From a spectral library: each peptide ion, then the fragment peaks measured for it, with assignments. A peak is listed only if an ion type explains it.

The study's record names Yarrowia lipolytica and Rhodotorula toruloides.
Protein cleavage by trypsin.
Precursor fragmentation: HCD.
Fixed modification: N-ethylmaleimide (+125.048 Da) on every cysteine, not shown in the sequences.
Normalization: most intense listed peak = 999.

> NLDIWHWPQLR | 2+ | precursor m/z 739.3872
110.0706 : 181 [imm. H];
159.0913 : 243 [imm. W];
175.1184 : 250 [y1];
200.1397 : 227 [a2];
228.1334 : 500 [b2];
343.1615 : 502 [b3];
511.7690 : 246 [y7++];
513.3165 : 953 [y4];
568.3047 : 181 [y8++];
625.8202 : 488 [y9++];
682.3596 : 249 [y10++];
699.3954 : 944 [y5];
730.8813 : 582 [prec-NH3++];
779.3798 : 303 [b6];
836.4567 : 933 [y6];
965.4642 : 365 [b7];
1022.5407 : 999 [y7]
Probability correct: 0.99

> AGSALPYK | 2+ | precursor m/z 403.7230
129.0647 : 168 [b2];
129.1011 : 83 [y1-H2O];
130.0851 : 73 [y1-NH3];
131.0802 : 53 [int SA-CO];
136.0746 : 35 [imm. Y];
141.0647 : 15 [int SA-H2O];
145.0596 : 25 [int GS];
147.1115 : 170 [y1];
157.1324 : 14 [int AL-CO];
159.0751 : 43 [int SA];
183.1477 : 14 [int LP-CO];
185.1274 : 11 [int AL];
188.1013 : 14 [a3];
198.0860 : 147 [b3-H2O];
211.1429 : 27 [int LP];
216.0967 : 73 [b3];
233.1271 : 164 [int PY-CO];
254.1484 : 54 [int SAL-H2O];
259.1381 : 12 [a4];
260.6592 : 22 [y4++];
261.1219 : 137 [int PY];
269.1231 : 84 [b4-H2O];
272.1588 : 18 [int SAL];
287.1339 : 16 [b4];
292.1643 : 20 [y2-H2O];
310.1748 : 167 [y2];
329.1819 : 21 [int GSAL];
330.6880 : 74 [y6-H2O++];
339.6938 : 18 [y6++];
359.1987 : 231 [y7-H2O++];
369.2094 : 11 [int SALP];
374.2050 : 13 [int LPY];
382.2069 : 45 [b5-H2O];
389.2168 : 44 [y3-H2O];
394.7172 : 70 [prec-H2O++];
407.2274 : 999 [y3];
479.2591 : 11 [b6-H2O];
502.3005 : 22 [y4-H2O];
520.3112 : 259 [y4];
591.3484 : 142 [y5];
678.3803 : 266 [y6];
717.3912 : 86 [y7-H2O];
735.4013 : 368 [y7]
Probability correct: 0.99

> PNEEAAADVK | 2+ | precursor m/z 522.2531
129.1010 : 296 [y1-H2O];
130.0854 : 177 [y1-NH3];
147.1115 : 436 [y1];
184.1069 : 100 [a2];
212.1017 : 555 [b2];
246.1797 : 999 [y2];
341.1428 : 260 [b3];
361.2036 : 157 [y3];
453.1602 : 122 [b4-NH3];
470.1856 : 230 [b4];
503.2814 : 175 [y5];
513.2533 : 100 [prec-H2O++];
513.7386 : 313 [prec-NH3++];
574.3165 : 524 [y6];
703.3572 : 370 [y7];
798.3245 : 565 [b8];
832.4022 : 829 [y8];
929.4154 : 212 [y9-NH3];
946.4441 : 864 [y9]
Probability correct: 0.99

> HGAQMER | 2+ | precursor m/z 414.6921
110.0702 : 938 [imm. H];
112.0859 : 12 [imm. R-NH3];
129.0650 : 12 [int GA];
158.0909 : 25 [y1-NH3];
167.0915 : 68 [a2];
175.1178 : 168 [y1];
195.0864 : 236 [b2];
200.1017 : 14 [int AQ];
248.1129 : 51 [b3-H2O];
257.1234 : 39 [int GAQ];
261.0896 : 16 [int ME];
266.1239 : 30 [b3];
286.1477 : 15 [y2-H2O];
287.1336 : 20 [y2-NH3];
304.1591 : 19 [y2];
388.1627 : 20 [int GAQM];
394.1823 : 46 [b4];
405.6868 : 76 [prec-H2O++];
418.1739 : 37 [y3-NH3];
435.2016 : 35 [y3];
525.2216 : 35 [b5];
545.2439 : 13 [y4-H2O];
546.2344 : 16 [y4-NH3];
563.2585 : 57 [y4];
634.2961 : 234 [y5];
654.2682 : 21 [b6];
674.2910 : 26 [y6-NH3];
691.3176 : 999 [y6]
Probability correct: 0.99

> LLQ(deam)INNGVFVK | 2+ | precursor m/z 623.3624
120.0804 : 26 [imm. F];
129.1021 : 20 [y1-H2O];
130.0862 : 27 [y1-NH3];
147.1124 : 87 [y1];
199.1802 : 642 [a2];
215.1386 : 48 [int LQ(deam)-CO];
227.1752 : 404 [b2];
228.1339 : 13 [int IN];
243.1338 : 84 [int LQ(deam)];
246.1810 : 54 [y2];
328.2207 : 17 [a3];
356.2184 : 218 [b3];
380.6985 : 14 [y7-NH3++];
385.1845 : 13 [int NNGV];
393.2498 : 140 [y3];
445.7594 : 12 [y8++];
469.3015 : 18 [b4];
549.3383 : 57 [y5];
566.8224 : 63 [y10++];
663.3829 : 72 [y6];
760.4041 : 31 [y7-NH3];
777.4249 : 396 [y7];
890.5079 : 443 [y8];
1002.5287 : 37 [y9-NH3];
1019.5501 : 999 [y9];
1132.6326 : 114 [y10]
Probability correct: 0.99